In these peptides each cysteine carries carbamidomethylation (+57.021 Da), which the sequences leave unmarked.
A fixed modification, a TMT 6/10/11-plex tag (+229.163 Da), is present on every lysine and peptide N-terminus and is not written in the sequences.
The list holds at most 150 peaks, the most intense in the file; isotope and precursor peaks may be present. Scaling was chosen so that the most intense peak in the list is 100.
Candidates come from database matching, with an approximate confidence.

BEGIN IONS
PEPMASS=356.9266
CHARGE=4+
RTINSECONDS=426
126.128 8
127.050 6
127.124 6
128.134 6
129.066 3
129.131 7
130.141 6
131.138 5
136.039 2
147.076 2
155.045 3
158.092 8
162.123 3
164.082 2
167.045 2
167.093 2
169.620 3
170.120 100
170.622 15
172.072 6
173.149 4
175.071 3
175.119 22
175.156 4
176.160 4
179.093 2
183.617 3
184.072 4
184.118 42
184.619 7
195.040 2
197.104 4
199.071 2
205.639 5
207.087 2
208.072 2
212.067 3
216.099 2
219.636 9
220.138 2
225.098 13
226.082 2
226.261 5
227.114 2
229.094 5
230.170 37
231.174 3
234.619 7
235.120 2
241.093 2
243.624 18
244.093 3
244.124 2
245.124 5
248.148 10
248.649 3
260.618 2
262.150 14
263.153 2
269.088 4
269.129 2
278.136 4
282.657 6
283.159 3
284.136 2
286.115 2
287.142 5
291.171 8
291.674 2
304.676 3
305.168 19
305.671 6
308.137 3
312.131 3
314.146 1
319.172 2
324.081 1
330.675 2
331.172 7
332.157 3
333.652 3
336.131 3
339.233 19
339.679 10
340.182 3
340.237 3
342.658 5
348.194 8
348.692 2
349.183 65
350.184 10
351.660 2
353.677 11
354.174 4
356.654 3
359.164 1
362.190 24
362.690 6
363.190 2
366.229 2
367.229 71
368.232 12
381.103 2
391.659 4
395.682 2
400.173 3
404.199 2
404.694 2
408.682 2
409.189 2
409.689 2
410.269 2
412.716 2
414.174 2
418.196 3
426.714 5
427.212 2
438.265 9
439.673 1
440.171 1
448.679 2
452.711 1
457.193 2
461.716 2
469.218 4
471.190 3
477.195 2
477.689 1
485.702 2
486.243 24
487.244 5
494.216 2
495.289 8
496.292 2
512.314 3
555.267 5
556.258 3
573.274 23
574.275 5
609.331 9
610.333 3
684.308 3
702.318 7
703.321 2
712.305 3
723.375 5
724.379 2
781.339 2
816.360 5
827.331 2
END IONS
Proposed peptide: HAGNNESHSSR
Conf.: confident, 99%
Precursor mass error: +1.2 ppm | Matched intensity: 70% | Bonds covered: 10 of 10 | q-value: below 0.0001 | Source protein: Phosphatidylserine synthase 1 (PTDSS1, P48651) | Location: 446-456 | Precursor neutral mass: 1423.677 Da | Stretches of unproven order: none
Fragment ions: 126.128 = tag reporter | 127.124 = tag reporter | 128.134 = tag reporter | 129.066 = int AG | 129.131 = tag reporter | 130.141 = tag reporter | 131.138 = tag reporter | 147.076 = int SS-CO | 158.092 = y1-NH3 | 172.072 = int GN | 175.071 = int SS | 175.119 = y1 | 184.118 = b1++ | 184.619 = b1++ 13C | 197.104 = int SH-CO | 207.087 = int SH-H2O | 216.099 = int NE-CO | 219.636 = b2++ | 220.138 = b2++ 13C | 225.098 = int SH | 226.082 = int NE-H2O | 229.094 = int NN | 230.170 = tag ion | 231.174 = tag ion 13C | 234.619 = y4-H2O++ | 235.120 = y4-H2O++ 13C | 243.624 = y4++ | 244.093 = int NE | 244.124 = y4++ 13C | 245.124 = y2-NH3 | 248.148 = b3++ | 248.649 = b3++ 13C | 262.150 = y2 | 263.153 = y2 13C | 278.136 = y5-H2O++ | 286.115 = int GNN | 287.142 = y5++ | 305.168 = b4++ | 305.671 = b4++ 13C | 312.131 = int SHS | 331.172 = y3-H2O | 332.157 = y3-NH3 | 339.233 = a1 | 340.237 = a1 13C | 342.658 = y6-H2O++ | 349.183 = y3 | 350.184 = y3 13C | 351.660 = y6++ | 353.677 = b5-NH3++ | 362.190 = b5++ | 362.690 = b5++ 13C | 363.190 = b5++ 13C2 | 367.229 = b1 | 368.232 = b1 13C | 400.173 = y7-NH3++ | 408.682 = y7++ | 410.269 = a2 | 418.196 = b6-NH3++ | 426.714 = b6++ | 427.212 = b6++ 13C | 438.265 = b2 | 457.193 = y8-NH3++ | 461.716 = b7-NH3++ | 469.218 = y4-NH3 | 485.702 = y9-NH3++ | 486.243 = y4 | 487.244 = y4 13C | 494.216 = y9++ | 495.289 = b3 | 496.292 = b3 13C | 555.267 = y5-H2O | 573.274 = y5 | 574.275 = y5 13C | 609.331 = b4 | 610.333 = b4 13C | 684.308 = y6-H2O | 702.318 = y6 | 703.321 = y6 13C | 723.375 = b5 | 724.379 = b5 13C | 816.360 = y7

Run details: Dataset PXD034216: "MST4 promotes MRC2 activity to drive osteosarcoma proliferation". Species: Homo sapiens. Recorded for this sample: strain: SaOS-2; material: osteosarcoma cells; tmt mix: MST4 overexpression and empty vector control, three replicates each. Enzyme used for proteolysis: trypsin. Spectra were acquired by HCD fragmentation; the instrument was Orbitrap Fusion.